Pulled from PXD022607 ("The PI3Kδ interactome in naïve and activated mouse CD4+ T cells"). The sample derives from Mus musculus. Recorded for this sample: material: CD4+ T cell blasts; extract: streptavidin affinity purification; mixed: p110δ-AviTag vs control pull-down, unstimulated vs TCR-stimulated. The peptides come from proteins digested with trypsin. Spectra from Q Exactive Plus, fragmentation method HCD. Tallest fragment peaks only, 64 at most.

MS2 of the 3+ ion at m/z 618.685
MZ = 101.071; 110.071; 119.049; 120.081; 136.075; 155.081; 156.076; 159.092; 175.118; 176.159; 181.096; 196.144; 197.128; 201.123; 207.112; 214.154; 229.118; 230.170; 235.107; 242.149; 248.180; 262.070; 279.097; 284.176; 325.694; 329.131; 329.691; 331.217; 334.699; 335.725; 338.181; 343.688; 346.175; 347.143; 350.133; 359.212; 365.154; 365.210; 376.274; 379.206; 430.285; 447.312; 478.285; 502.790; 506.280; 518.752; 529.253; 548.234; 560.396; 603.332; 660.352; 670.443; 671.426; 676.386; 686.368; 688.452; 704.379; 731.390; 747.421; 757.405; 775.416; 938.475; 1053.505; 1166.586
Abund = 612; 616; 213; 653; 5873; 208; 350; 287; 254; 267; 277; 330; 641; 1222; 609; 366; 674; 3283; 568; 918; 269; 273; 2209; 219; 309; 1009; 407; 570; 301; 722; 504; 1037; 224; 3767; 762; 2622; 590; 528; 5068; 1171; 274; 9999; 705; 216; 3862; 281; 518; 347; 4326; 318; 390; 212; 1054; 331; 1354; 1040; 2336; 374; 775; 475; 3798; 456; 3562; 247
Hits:
  (+229.16)-EFPTAYDLQIAK(+229.16), firm
Modified residues: a TMT 6/10/11-plex tag on the N-terminus and a TMT 6/10/11-plex tag on K12; Formula: C81[13C]8H138N16[15N]2O24; Calculated monoisotopic mass: 1853.0340 Da; Bonds covered: 11 of 11; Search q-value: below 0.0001; Source protein: Protein THEMIS (Themis, Q8BGW0); Protein positions: 349-360; Precursor neutral mass: 1853.033 Da; Stretches of unproven order: none
Annotated peaks: y2 (447.31); imm Y (136.08); y1 (376.27); y3 (560.40); b2 (506.28); b5 (775.42); b7 (1053.51); tag ion (230.17); b1 (359.21); b4 (704.38); internal YD (279.10); b4-18 (686.37); internal DL-28 (201.12); y4-17 (671.43); y4 (688.45); internal LQ (242.15); a5 (747.42); internal AYD (350.13); a2 (478.29); internal DL (229.12); imm F (120.08); imm Q (101.07); internal AY-28 (207.11); a1 (331.22); internal AY (235.11); b5-18 (757.41); b6 (938.48); internal LQ-28 (214.15); internal PTAYD (548.23); a4 (676.39); b3 (603.33); y2-17 (430.29); b8 (1166.59); internal FPT (346.18); y4-18 (670.44)